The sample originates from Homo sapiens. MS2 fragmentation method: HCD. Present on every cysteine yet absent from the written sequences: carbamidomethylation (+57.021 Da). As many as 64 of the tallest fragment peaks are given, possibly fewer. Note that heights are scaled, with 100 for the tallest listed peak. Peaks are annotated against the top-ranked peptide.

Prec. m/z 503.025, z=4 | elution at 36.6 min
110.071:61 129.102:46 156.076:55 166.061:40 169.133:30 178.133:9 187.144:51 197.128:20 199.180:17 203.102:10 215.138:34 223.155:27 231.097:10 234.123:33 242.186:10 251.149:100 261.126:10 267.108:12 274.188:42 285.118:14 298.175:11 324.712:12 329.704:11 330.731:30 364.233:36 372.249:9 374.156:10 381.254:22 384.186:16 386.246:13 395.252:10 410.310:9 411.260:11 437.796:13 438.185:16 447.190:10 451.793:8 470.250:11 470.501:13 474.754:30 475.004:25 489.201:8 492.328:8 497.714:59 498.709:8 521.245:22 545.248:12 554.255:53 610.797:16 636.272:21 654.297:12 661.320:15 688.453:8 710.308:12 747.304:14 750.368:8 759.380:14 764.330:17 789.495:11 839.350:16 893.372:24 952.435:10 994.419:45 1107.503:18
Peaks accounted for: 156.076 -> y1 | 285.118 -> y2 | 384.186 -> y3 | 521.245 -> y4 | 261.126 -> y4^2 | 636.272 -> y5 | 764.330 -> y6 | 893.372 -> y7 | 447.190 -> y7^2 | 994.419 -> y8 | 497.714 -> y8^2 | 1107.503 -> y9 | 554.255 -> y9^2 | 610.797 -> y10^2 | 661.320 -> y11^2 | 759.380 -> y13^2 | 474.754 -> y16^4 | 251.149 -> b2 | 364.233 -> b3 | 492.328 -> b4 | 688.453 -> b6 | 789.495 -> b7 | 395.252 -> b7^2 | 451.793 -> b8^2 | 267.108 -> y2-18 | 747.304 -> y6-17 | 374.156 -> y6-17^2 | 438.185 -> y7-18^2 | 489.201 -> y8-17^2 | 545.248 -> y9-18^2 | 386.246 -> b7-18^2 | 223.155 -> a2 | 169.133 -> int(PV-28) | 187.144 -> int(TL-28) | 197.128 -> int(PV) | 203.102 -> int(TE-28) | 215.138 -> int(TL) | 231.097 -> int(TE) | 242.186 -> int(LK) | 298.175 -> int(PVT) | 411.260 -> int(PVTL) | 110.071 -> immonium H | 475.004 -> y16^4 isotope
Leading candidate: IHLKPVTLLTEQDHVEH (high)
Mods: none; Theoretical neutral mass: 2008.0742 Da; Share of listed intensity explained: 72%; Bond coverage: 15 of 16; Source protein: Acetyl-coenzyme A thioesterase (ACOT12, Q8WYK0); Location: 121-137; Species: Homo sapiens